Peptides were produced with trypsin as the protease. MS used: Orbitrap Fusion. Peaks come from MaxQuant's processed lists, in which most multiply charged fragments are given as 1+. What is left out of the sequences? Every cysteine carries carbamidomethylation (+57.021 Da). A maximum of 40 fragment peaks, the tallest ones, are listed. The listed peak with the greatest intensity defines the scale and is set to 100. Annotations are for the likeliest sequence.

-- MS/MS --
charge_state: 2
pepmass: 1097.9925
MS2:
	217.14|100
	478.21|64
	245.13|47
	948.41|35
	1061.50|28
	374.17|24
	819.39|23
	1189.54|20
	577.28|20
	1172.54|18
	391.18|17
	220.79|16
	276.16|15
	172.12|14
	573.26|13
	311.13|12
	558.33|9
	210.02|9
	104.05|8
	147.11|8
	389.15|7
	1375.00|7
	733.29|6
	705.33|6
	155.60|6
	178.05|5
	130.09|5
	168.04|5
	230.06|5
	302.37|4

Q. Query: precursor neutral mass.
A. (m/z − 1.00728) × 2 = 2193.970 Da.

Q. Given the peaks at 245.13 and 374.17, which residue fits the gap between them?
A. With a residue mass of 129.04, glutamate (E) matches the gap of 129.04.

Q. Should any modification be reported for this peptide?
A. None.

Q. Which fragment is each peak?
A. [(104.05, "M immonium"), (130.09, "y1-17"), (147.11, "y1"), (217.14, "a2"), (245.13, "b2"), (276.16, "y2"), (374.17, "b3"), (391.18, "y3"), (478.21, "y4"), (573.26, "b6"), (577.28, "y5"), (705.33, "y6"), (733.29, "b7"), (819.39, "y7"), (948.41, "y8"), (1061.50, "y9"), (1172.54, "y10-17")]

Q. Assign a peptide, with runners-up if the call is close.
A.
- MIEAGACCIQIENQVSDEK, 0.99

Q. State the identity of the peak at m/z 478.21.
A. The peak at m/z 478.21 comes from y4, that is, the last 4 residues (SDEK), charge 1+.

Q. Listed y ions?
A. y1, y2, y3, y4, y5, y6, y7, y8 and y9.